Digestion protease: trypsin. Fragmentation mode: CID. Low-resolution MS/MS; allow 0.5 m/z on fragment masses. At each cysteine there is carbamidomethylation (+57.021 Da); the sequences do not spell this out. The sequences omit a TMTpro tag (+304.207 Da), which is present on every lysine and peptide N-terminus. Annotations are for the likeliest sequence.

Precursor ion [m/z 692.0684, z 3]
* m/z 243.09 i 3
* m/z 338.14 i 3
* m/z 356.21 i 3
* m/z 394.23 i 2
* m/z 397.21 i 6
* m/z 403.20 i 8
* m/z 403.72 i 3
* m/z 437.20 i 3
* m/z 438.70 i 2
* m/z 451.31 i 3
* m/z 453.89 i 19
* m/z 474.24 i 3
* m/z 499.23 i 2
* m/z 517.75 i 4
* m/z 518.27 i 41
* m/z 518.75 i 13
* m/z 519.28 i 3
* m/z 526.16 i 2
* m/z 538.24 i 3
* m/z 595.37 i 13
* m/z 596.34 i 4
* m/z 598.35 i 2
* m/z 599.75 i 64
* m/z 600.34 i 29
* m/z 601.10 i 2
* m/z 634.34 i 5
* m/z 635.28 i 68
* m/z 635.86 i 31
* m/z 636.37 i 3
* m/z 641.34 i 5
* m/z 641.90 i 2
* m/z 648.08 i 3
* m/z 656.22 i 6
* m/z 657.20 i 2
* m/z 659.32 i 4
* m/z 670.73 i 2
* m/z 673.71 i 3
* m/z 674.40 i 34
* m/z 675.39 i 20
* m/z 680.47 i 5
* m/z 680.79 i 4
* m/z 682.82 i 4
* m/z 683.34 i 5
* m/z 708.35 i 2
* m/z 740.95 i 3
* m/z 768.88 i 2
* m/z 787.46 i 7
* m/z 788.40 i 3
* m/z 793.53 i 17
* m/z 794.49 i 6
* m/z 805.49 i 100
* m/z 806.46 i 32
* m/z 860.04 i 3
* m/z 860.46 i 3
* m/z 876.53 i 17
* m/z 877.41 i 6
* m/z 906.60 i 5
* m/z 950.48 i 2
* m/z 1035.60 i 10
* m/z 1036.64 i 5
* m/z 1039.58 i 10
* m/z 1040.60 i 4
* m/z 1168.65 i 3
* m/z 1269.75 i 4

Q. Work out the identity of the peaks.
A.
m/z 338.14: y2
m/z 403.20: y7(2+)
m/z 437.20: y3
m/z 438.70: y8(2+)
m/z 453.89: b5(2+)
m/z 518.27: b6(2+)
m/z 538.24: y4
m/z 595.37: y5
m/z 596.34: y5 iso1
m/z 599.75: b7(2+)
m/z 635.28: b8(2+)
m/z 641.34: y11(2+)
m/z 680.47: b3
m/z 708.35: y6
m/z 787.46: y7-H2O
m/z 788.40: y7-H2O iso1
m/z 793.53: b4
m/z 794.49: b4 iso1
m/z 805.49: y7
m/z 806.46: y7 iso1
m/z 860.04: b13-H2O(2+)
m/z 876.53: y8
m/z 877.41: y8 iso1
m/z 906.60: b5
m/z 1035.60: b6
m/z 1036.64: b6 iso1
m/z 1039.58: y9
m/z 1040.60: y9 iso1
m/z 1168.65: y10
m/z 1269.75: b8

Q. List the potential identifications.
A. VYLILEYAPLGTVYR (confident, 99%)

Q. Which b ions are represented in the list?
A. b3, b4, b5, b6, b7 and b8.

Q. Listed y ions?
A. y2, y3, y4, y5, y6, y7, y8, y9, y10 and y11.

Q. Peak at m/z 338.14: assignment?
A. The m/z 338.14 peak is y2, meaning the last 2 residues (YR), charge 1+.

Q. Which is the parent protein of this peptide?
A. Aurora kinase A (AURKA, O14965), residues 206 to 220.